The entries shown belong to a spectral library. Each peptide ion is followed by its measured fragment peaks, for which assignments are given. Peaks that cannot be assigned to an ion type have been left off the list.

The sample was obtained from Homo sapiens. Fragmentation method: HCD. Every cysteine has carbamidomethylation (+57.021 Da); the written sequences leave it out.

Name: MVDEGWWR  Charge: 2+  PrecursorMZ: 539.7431
	(159.092, 103) = imm W
	(175.119, 132) = y1
	(203.122, 1000) = a2
	(215.102, 24) = VD internal
	(216.114, 12) = GW-CO internal
	(231.117, 126) = b2
	(244.109, 12) = GW internal
	(245.077, 45) = DE internal
	(302.099, 36) = DEG internal
	(328.129, 20) = b3-H2O
	(344.173, 104) = y2-NH3
	(346.144, 56) = b3
	(361.200, 81) = y2
	(373.149, 26) = EGW internal
	(488.179, 25) = DEGW internal
	(530.250, 17) = y3-NH3
	(547.279, 65) = y3
	(587.273, 32) = y4-NH3
	(604.301, 476) = y4
	(715.333, 78) = y5-H2O
	(733.343, 516) = y5
	(830.360, 29) = y6-H2O
	(831.348, 46) = y6-NH3
	(848.370, 975) = y6
	(929.434, 12) = y7-H2O
	(947.441, 176) = y7
Match probability: 99%

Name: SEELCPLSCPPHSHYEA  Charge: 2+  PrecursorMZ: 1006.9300
	(133.043, 102) = imm C(cam)
	(189.087, 120) = a2
	(215.139, 27) = EL-CO internal
	(217.082, 561) = b2
	(225.098, 30) = HS internal
	(243.134, 47) = EL internal
	(248.071, 31) = SC internal
	(274.121, 58) = LC internal
	(293.110, 32) = YE internal
	(298.175, 49) = PLS internal
	(328.115, 39) = b3-H2O
	(346.125, 844) = b3
	(371.174, 130) = LCP internal
	(382.162, 30) = y3
	(385.153, 47) = ELC-H2O internal
	(403.163, 52) = ELC internal
	(431.212, 127) = a4
	(441.196, 129) = b4-H2O
	(458.207, 106) = CPLS internal
	(459.209, 501) = b4
	(519.218, 26) = y4
	(601.223, 143) = b5-H2O
	(606.249, 52) = y5
	(619.240, 221) = b5
	(697.807, 286) = y12++
	(716.290, 102) = b6
	(743.303, 36) = y6
	(768.820, 34) = y13-H2O++
	(777.823, 244) = y13++
	(834.355, 45) = y14++
	(840.363, 48) = y7
	(937.417, 894) = y8
	(1076.430, 41) = b9
	(1097.456, 216) = y9
	(1184.483, 355) = y10
	(1297.546, 39) = y11
	(1394.616, 1000) = y12
	(1554.637, 168) = y13
Match probability: 99%

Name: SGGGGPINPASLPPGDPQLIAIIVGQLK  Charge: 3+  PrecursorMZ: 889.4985
	(129.103, 92) = y1-H2O
	(130.087, 69) = y1-NH3
	(147.114, 134) = y1
	(155.083, 22) = GP internal
	(185.130, 30) = IA internal
	(186.088, 88) = GQ internal
	(198.125, 56) = PQ-CO internal
	(212.105, 28) = NP internal
	(213.161, 24) = IV internal
	(226.120, 422) = PQ internal
	(252.136, 27) = PPG internal
	(260.198, 167) = y2
	(270.110, 187) = PGD internal
	(285.157, 78) = VGQ internal
	(298.116, 26) = b5-H2O
	(298.215, 68) = LIA internal
	(299.174, 62) = GQL internal
	(325.189, 113) = PIN internal
	(339.205, 298) = PQL internal
	(367.163, 1000) = PPGD internal
	(370.247, 64) = y3-H2O
	(371.231, 113) = y3-NH3
	(382.212, 58) = GPIN internal
	(388.259, 98) = y3
	(398.240, 51) = IVGQ internal
	(428.252, 24) = y4-NH3
	(445.281, 550) = y4
	(452.290, 59) = PQLI internal
	(454.235, 21) = DPQL internal
	(498.274, 25) = a7
	(508.254, 82) = b7-H2O
	(523.328, 75) = PQLIA internal
	(526.266, 77) = b7
	(544.349, 358) = y5
	(592.276, 214) = PPGDPQ internal
	(608.309, 19) = PGDPQL internal
	(622.299, 100) = b8-H2O
	(623.285, 200) = b8-NH3
	(636.413, 61) = PQLIAI internal
	(640.308, 164) = b8
	(646.923, 76) = y12++
	(657.432, 331) = y6
	(770.518, 298) = y7
	(808.400, 54) = b10
	(830.000, 301) = y16++
	(841.557, 453) = y8
	(877.425, 31) = b11-H2O
	(937.620, 20) = y9-NH3
	(954.641, 362) = y9
	(990.510, 240) = b12-H2O
	(1008.517, 268) = b12
	(1067.729, 179) = y10
	(1292.843, 189) = y12
	(1374.671, 24) = b16
Match probability: 90%

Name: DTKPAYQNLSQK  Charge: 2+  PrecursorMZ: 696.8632
	(129.103, 1000) = y1-H2O
	(130.087, 19) = y1-NH3
	(136.077, 24) = imm Y
	(141.104, 29) = PA-CO internal
	(147.114, 22) = y1
	(169.098, 43) = PA internal
	(189.088, 20) = a2
	(212.141, 19) = TK-H2O internal
	(230.151, 38) = TK internal
	(257.163, 24) = y2-H2O
	(258.144, 27) = y2-NH3
	(292.131, 27) = YQ internal
	(327.169, 78) = b3-H2O
	(332.165, 79) = PAY internal
	(362.206, 80) = y3
	(460.219, 21) = PAYQ internal
	(475.291, 43) = y4
	(524.777, 123) = y9++
	(589.336, 119) = y5
	(687.351, 105) = PAYQNL internal
	(700.373, 46) = y6-NH3
	(717.393, 38) = y6
	(880.453, 107) = y7
	(951.491, 130) = y8
	(1031.521, 94) = b9
	(1048.549, 940) = y9
Match probability: 99%